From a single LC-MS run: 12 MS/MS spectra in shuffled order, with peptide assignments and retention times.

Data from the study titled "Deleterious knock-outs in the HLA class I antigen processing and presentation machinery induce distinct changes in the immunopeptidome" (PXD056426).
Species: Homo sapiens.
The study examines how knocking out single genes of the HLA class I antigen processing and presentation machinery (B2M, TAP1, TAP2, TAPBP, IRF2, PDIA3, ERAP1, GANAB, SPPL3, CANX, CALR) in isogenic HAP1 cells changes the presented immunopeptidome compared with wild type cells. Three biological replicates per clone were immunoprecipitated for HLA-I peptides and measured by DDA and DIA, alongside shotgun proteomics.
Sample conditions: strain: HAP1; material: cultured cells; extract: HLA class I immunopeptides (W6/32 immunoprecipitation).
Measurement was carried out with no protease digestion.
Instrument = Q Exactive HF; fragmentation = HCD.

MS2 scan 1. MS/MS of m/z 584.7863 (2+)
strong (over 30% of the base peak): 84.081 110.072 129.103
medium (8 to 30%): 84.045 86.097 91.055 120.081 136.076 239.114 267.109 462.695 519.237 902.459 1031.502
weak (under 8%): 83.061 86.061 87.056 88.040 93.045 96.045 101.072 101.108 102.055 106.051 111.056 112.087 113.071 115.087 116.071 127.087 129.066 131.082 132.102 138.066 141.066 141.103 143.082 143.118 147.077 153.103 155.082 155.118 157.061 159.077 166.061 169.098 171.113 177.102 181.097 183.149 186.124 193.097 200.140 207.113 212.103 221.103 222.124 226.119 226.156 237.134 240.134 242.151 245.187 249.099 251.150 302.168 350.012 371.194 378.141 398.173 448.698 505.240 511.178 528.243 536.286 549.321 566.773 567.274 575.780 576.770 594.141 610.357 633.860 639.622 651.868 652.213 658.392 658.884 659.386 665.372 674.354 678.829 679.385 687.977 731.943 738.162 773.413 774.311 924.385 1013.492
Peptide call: HEEDRQELL
Match confidence: confident
Alternative assignments: none
Annotation: immonium H (110.072), b7(2+) (462.695), immonium L/I (86.097), y8 (1031.502), b2 (267.109), b8(2+) (519.237), y7 (902.459), immonium E-18 (84.045), a2 (239.114), b2-18 (249.099), immonium E (102.055), y1 (132.102), y6 (773.413), y5 (658.392), immonium R-17 (112.087), p-18(2+) (575.780), immonium Q (101.072), immonium D (88.040), b6(2+) (398.173), b7 (924.385), b3-18 (378.141), y2 (245.187), b4 (511.178), y8-18 (1013.492), internal QEL (371.194)
Retention time: 40.1 min

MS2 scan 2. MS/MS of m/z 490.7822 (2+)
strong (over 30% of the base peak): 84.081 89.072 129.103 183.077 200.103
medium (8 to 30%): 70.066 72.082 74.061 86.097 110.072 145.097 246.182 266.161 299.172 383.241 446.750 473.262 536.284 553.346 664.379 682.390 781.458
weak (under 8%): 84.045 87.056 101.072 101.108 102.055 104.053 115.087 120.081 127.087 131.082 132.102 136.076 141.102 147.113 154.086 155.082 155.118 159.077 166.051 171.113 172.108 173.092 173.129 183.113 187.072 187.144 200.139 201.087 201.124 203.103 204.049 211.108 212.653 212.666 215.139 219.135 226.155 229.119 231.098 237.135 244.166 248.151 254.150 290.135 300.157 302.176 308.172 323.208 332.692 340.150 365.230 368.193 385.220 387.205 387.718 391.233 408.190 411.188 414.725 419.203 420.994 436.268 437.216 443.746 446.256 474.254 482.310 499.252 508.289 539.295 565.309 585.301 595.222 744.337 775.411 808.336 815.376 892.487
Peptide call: AQVEAVHKV
Match confidence: confident
Alternative assignments: none
Annotation: b2 (200.103), b2-17 (183.077), immonium K-17 (84.081), y3 (383.241), y7 (781.458), internal HK (266.161), immonium H (110.072), y6 (682.390), immonium V (72.082), y6-18 (664.379), y2 (246.182), y5 (553.346), y8-17(2+) (446.750), b3 (299.172), immonium E-18 (84.045), internal EA-28 (173.092), y8-18(2+) (446.256), a2 (172.108), internal EAVH (437.216), y4 (482.310), immonium Q (101.072), internal VE-28 (201.124), internal VE (229.119), immonium E (102.055), internal AVH (308.172), internal VH (237.135), internal VEA (300.157), y3-18 (365.230), internal AVHK (436.268), y7(2+) (391.233), b7(2+) (368.193), y8-17 (892.487), internal EA (201.087), internal VE-18 (211.108), b4-17 (411.188), immonium K (101.108), internal AV (171.113), y6-18(2+) (332.692), b5 (499.252)
Retention time: 26.8 min

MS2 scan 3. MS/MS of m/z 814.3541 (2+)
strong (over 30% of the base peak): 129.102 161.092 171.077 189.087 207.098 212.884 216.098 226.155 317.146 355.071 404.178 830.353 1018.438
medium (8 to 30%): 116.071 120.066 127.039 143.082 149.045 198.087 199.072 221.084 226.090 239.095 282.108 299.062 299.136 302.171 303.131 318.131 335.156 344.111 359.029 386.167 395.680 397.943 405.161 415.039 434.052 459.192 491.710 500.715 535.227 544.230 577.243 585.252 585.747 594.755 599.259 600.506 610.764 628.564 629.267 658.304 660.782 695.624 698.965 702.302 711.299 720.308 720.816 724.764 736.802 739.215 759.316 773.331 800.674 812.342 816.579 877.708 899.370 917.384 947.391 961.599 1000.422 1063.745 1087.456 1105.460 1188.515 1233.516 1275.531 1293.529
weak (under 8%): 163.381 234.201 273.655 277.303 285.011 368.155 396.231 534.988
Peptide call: STPKEDDSSASTSQST
Match confidence: confident
Alternative assignments: none
Annotation: b2 (189.087), a2 (161.092), y2 (207.098), b10 (1018.438), b2-18 (171.077), y3-18 (317.146), y4-18 (404.178), b11 (1105.460), b10-18 (1000.422), b11-18(2+) (544.230), b11-18 (1087.456), y3 (335.156), b10-18(2+) (500.715), internal PKEDD (585.252), y1 (120.066), y14(2+) (720.308), internal SQS (303.131), b7 (773.331), b12-18 (1188.515), b6 (658.304), b14-18(2+) (702.302), b12-18(2+) (594.755), b13 (1293.529), b9 (947.391), y3-17 (318.131), b14(2+) (711.299), b13-18 (1275.531), y4-17 (405.161), b4-18 (396.231)
Retention time: 18.3 min

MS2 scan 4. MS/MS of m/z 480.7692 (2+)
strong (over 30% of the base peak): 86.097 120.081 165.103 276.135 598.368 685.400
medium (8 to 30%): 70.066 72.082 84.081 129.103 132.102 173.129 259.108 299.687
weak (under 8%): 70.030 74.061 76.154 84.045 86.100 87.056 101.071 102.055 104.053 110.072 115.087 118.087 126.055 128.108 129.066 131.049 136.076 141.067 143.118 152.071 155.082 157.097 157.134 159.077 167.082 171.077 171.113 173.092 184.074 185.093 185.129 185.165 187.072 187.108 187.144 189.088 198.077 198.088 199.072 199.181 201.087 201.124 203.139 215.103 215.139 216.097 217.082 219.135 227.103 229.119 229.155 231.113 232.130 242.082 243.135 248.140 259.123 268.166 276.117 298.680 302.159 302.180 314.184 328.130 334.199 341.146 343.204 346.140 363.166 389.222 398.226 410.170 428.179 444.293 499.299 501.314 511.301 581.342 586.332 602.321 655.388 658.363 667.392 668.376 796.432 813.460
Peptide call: FQSPGLRGV
Match confidence: confident
Alternative assignments: none
Annotation: immonium F (120.081), y7 (685.400), immonium L/I (86.097), y6 (598.368), b2 (276.135), immonium V (72.082), b2-17 (259.108), immonium P (70.066), y6(2+) (299.687), b3 (363.166), y1 (118.087), immonium Q-17 (84.045), y8-17 (796.432), y5 (501.314), immonium Q (101.071), y7-18 (667.392), y8-18(2+) (398.226), internal GL-28 (143.118), b3-17 (346.140), internal QS (216.097), a2 (248.140), y7-18(2+) (334.199), internal GL (171.113), internal QS-18 (198.088), internal SP (185.093), y2-18 (157.097), internal PG (155.082), y8 (813.460), y7(2+) (343.204), internal PGL (268.166), y6-17 (581.342), internal SP-18 (167.082), y7-17 (668.376), y4 (444.293), y3-17 (314.184)
Retention time: 62.2 min

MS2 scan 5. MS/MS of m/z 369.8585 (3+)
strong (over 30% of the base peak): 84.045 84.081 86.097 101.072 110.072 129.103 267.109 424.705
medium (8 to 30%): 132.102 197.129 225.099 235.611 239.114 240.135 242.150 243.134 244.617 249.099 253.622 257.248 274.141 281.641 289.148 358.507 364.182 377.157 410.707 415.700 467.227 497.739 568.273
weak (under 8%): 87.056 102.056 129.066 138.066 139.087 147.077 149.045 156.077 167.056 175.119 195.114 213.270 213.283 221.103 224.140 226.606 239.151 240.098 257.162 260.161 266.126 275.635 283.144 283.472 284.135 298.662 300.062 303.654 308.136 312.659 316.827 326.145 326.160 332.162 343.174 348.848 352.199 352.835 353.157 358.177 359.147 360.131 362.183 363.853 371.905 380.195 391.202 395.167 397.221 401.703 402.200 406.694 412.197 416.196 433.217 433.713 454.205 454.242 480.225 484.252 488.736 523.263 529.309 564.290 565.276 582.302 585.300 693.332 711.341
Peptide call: HEQKTSHQL
Match confidence: confident
Alternative assignments: none
Annotation: immonium H (110.072), immonium L/I (86.097), b7(2+) (424.705), b2 (267.109), immonium Q (101.072), immonium E-18 (84.045), immonium K-17 (84.081), y2-18 (242.150), y2-17 (243.134), a2 (239.114), p-17(3+) (364.182), y1 (132.102), internal SH (225.099), b3-18 (377.157), b2-18 (249.099), y4-17 (467.227), b4-17(2+) (253.622), y5-17 (568.273), b7-18(2+) (415.700), immonium E (102.056), b6 (711.341), y5 (585.300), b8(2+) (488.736), internal HQ (266.126), b3 (395.167), y4 (484.252), internal SHQ (353.157), y3 (397.221), y2 (260.161), b6-18 (693.332), b5(2+) (312.659), b4 (523.263), internal TSHQ (454.205), b7-17(2+) (416.196), internal TSH (326.145), internal TSH-18 (308.136), b8-17(2+) (480.225), b5-18(2+) (303.654), p-18(3+) (363.853), internal QK (257.162), y3-17 (380.195), internal KTSH (454.242)
Retention time: 0.4 min

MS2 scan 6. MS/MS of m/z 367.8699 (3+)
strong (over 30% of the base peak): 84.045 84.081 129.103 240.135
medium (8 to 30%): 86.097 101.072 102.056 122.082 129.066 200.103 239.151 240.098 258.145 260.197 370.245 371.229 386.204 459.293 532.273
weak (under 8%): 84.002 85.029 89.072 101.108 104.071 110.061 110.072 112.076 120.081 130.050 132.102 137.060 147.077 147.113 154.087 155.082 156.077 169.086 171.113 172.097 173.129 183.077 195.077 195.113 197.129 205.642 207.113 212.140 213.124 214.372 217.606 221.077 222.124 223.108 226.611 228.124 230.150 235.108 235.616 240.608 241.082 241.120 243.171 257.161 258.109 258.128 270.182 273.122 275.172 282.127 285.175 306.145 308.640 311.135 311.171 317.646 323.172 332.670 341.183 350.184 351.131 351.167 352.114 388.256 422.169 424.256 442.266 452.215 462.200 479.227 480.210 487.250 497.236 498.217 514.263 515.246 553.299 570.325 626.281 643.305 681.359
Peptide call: KEQEQAQKL
Match confidence: confident
Alternative assignments: none
Annotation: immonium E-18 (84.045), immonium K-17 (84.081), b2-18 (240.135), y2 (260.197), immonium Q (101.072), immonium E (102.056), immonium L/I (86.097), y3-17 (371.229), y4 (459.293), b2 (258.145), b3 (386.204), y3-18 (370.245), y3 (388.256), y1 (132.102), b4 (515.246), y5-17 (570.325), b4-18 (497.236), a1 (101.108), y2-17 (243.171), b4-17 (498.217), y4(2+) (230.150), b2-17 (241.120), y6-17(2+) (350.184), y4-17 (442.266), b5-17 (626.281), b5 (643.305), b4(2+) (258.128), y8(2+) (487.250)
Retention time: 16.1 min

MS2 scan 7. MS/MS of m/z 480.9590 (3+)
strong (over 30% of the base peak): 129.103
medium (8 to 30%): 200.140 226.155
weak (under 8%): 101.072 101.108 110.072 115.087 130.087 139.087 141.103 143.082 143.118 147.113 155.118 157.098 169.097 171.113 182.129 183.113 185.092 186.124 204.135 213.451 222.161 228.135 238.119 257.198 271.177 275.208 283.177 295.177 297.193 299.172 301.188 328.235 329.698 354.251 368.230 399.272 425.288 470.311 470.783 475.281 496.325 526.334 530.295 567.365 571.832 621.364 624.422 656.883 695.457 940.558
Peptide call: KAVTTPGKKGATPGK
Match confidence: confident
Alternative assignments: none
Annotation: y1-18 (129.103), b2 (200.140), y3 (301.188), y14(2+) (656.883), y1 (147.113), y1-17 (130.087), y10(2+) (470.783), b2-17 (183.113), y13(2+) (621.364), p-17(3+) (475.281), b3-18(2+) (141.103), y3-18 (283.177), a1 (101.108), y6 (530.295), b2-18 (182.129), y10 (940.558), y2-18 (186.124), y12(2+) (571.832), y2 (204.135), y7(2+) (329.698), y5-18(2+) (228.135)
Retention time: 12.2 min

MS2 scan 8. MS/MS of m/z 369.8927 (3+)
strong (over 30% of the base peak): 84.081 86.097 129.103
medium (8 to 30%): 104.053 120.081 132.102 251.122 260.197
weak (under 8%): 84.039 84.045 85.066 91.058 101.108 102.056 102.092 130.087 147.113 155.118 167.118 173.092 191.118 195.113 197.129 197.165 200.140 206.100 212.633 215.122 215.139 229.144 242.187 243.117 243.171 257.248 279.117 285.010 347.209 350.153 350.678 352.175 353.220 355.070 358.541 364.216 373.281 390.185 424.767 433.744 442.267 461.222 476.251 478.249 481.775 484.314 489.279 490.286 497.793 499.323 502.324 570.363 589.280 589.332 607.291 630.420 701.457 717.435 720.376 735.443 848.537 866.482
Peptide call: KMFAKELKL
Match confidence: confident
Alternative assignments: none
Annotation: immonium K-17 (84.081), immonium L/I (86.097), y1 (132.102), immonium M (104.053), y2 (260.197), immonium F (120.081), p-17(3+) (364.216), b2-17 (243.117), b3-17 (390.185), y2-18 (242.187), y4-18 (484.314), y8(2+) (490.286), y4 (502.324), immonium E (102.056), y3 (373.281), y6 (701.457), b4-17 (461.222), y7(2+) (424.767), b4 (478.249), a1 (101.108), internal FAKE (476.251), y5 (630.420), internal AKEL (442.267), internal MFA (350.153), immonium E-18 (84.045), internal KELK (499.323), internal FAK (347.209), y8-17(2+) (481.775), y2-17 (243.171)
Retention time: 54.0 min

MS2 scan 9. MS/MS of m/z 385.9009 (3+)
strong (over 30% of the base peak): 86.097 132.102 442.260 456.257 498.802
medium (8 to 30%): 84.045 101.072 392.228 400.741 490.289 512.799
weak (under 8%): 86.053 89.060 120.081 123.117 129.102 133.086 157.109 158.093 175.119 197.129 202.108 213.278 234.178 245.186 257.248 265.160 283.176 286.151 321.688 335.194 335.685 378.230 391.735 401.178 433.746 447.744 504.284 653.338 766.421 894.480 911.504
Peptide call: REERVLQLL
Match confidence: confident
Alternative assignments: none
Annotation: immonium L/I (86.097), b7(2+) (456.257), y1 (132.102), b6(2+) (392.228), immonium E-18 (84.045), b8(2+) (512.799), immonium Q (101.072), b2 (286.151), b5(2+) (335.685), b7-17(2+) (447.744), y2 (245.186), b5-17 (653.338), b8-17(2+) (504.284), b7-17 (894.480), b6-17 (766.421), b7 (911.504)
Retention time: 74.0 min

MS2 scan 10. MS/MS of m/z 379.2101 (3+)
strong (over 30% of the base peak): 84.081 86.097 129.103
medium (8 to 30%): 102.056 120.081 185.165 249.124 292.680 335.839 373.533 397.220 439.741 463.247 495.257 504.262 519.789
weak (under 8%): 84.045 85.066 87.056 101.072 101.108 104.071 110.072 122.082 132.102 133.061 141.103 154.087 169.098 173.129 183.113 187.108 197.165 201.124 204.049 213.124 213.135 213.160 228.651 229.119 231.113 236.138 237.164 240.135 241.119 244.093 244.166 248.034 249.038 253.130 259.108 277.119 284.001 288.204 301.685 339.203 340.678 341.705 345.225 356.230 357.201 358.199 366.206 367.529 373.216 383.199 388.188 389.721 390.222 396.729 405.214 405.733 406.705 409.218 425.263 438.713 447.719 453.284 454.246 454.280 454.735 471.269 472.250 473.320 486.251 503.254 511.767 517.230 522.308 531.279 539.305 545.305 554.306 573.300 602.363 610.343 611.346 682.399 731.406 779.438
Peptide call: KEFEEKRGL
Match confidence: confident
Alternative assignments: none
Annotation: immonium K-17 (84.081), immonium L/I (86.097), p-17(3+) (373.533), y8-18(2+) (495.257), immonium E (102.056), y7(2+) (439.741), y8(2+) (504.262), y5-18(2+) (292.680), immonium F (120.081), y4 (473.320), y5(2+) (301.685), y3 (345.225), y5 (602.363), immonium E-18 (84.045), b2-17 (241.119), y6 (731.406), y6-18(2+) (357.201), b2-18 (240.135), b3-17 (388.188), y4-17(2+) (228.651), y4(2+) (237.164), b4-17 (517.230), internal EKRG (471.269), y6(2+) (366.206), y1 (132.102), a1 (101.108), b3 (405.214)
Another precursor seems to contribute: KLNPAANHRL [z=3] - y2 (288.204), b3 (356.230), y3 (425.263), b4 (453.284), y4 (539.305), y5 (610.343)
Retention time: 25.0 min

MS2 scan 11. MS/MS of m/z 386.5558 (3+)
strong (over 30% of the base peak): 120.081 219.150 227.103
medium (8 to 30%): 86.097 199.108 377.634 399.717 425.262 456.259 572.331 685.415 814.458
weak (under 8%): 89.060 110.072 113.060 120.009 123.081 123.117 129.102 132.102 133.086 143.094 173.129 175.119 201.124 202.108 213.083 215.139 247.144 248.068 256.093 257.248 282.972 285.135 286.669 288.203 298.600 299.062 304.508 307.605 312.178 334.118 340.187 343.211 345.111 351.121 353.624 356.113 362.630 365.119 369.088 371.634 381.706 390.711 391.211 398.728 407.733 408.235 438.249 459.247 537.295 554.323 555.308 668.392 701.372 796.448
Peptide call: FVPEIFHRI
Match confidence: confident
Alternative assignments: none
Annotation: immonium F (120.081), a2 (219.150), internal PE (227.103), y4 (572.331), internal PE-28 (199.108), y5 (685.415), y7(2+) (456.259), y6 (814.458), immonium L/I (86.097), y3 (425.262), b2 (247.144), internal PEI (340.187), y7(3+) (304.508), y6-18(2+) (398.728), y2 (288.203), immonium H (110.072), y3-17 (408.235), y5(2+) (343.211), internal FH (285.135), y6(2+) (407.733), y4(2+) (286.669), y4-17 (555.308), y6-18 (796.448), y5-17 (668.392), y1 (132.102), y4-18 (554.323)
Retention time: 84.7 min

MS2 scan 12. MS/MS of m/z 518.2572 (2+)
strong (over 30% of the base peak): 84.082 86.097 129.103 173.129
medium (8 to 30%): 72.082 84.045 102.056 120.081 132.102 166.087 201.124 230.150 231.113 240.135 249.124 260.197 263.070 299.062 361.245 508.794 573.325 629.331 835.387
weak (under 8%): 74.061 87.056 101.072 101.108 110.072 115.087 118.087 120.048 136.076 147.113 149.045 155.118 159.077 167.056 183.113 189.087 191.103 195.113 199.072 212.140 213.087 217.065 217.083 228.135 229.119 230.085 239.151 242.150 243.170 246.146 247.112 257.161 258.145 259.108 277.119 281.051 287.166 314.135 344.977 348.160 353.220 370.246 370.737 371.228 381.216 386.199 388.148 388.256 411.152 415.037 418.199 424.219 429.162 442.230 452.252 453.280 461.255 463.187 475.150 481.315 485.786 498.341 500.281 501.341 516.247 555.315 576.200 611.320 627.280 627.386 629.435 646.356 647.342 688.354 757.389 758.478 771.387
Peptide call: SLM(ox)DPDTKL
Match confidence: confident
Alternative assignments: none
Annotation: a2 (173.129), immonium L/I (86.097), immonium K-17 (84.082), y2 (260.197), y5 (573.325), b2 (201.124), y1 (132.102), y3 (361.245), y7 (835.387), immonium T (74.061), internal PDT (314.135), internal PDTK (442.230), y6 (688.354), y7-64(2+) (386.199), b2-18 (183.113), y2-17 (243.170), internal M(ox)DPD (475.150), y7-64 (771.387), y5-18 (555.315), internal DPDT (429.162), immonium K (101.108), y7(2+) (418.199), b3 (348.160), y5(2+) (287.166), b4 (463.187)
Retention time: 53.2 min